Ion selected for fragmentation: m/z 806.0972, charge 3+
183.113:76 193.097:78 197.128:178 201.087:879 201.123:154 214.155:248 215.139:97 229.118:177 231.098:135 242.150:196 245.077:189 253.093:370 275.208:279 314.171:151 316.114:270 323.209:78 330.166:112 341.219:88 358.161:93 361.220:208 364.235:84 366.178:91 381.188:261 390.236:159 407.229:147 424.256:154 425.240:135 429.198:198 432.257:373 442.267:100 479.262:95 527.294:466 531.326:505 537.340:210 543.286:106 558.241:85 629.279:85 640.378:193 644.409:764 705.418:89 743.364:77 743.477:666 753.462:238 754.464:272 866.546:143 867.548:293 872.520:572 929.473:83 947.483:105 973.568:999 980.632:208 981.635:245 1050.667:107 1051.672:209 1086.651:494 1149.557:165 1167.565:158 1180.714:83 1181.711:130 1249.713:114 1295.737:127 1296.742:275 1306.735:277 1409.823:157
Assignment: QIVTIYDNYGYLTEVIVASVR - 0.99
Modifications: none | Theoretical neutral mass: 2415.2686 Da | Matched intensity: 52% | Bonds covered: 14 of 20
Peak labels:
* 361.220 = y3
* 432.257 = y4
* 531.326 = y5
* 644.409 = y6
* 743.477 = y7
* 872.520 = y8
* 973.568 = y9
* 1086.651 = y10
* 1249.713 = y11
* 1306.735 = y12
* 242.150 = b2
* 341.219 = b3
* 442.267 = b4
* 947.483 = b8
* 1167.565 = b10
* 323.209 = b3-H2O
* 424.256 = b4-H2O
* 425.240 = b4-NH3
* 537.340 = b5-H2O
* 929.473 = b8-H2O
* 1149.557 = b10-H2O
* 214.155 = a2
* 183.113 = internal-VT-H2O
* 197.128 = internal-TI-H2O
* 201.123 = internal-VT
* 215.139 = internal-TI
* 229.118 = internal-EV
* 231.098 = internal-TE
* 330.166 = internal-TEV

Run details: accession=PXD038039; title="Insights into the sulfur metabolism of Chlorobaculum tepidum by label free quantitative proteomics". The analysed material came from Chlorobaculum tepidum TLS. Recorded for this sample: material: whole cell lysate; time: 40 hours post incubation. Cleavage enzyme: trypsin. Dissociation method: HCD.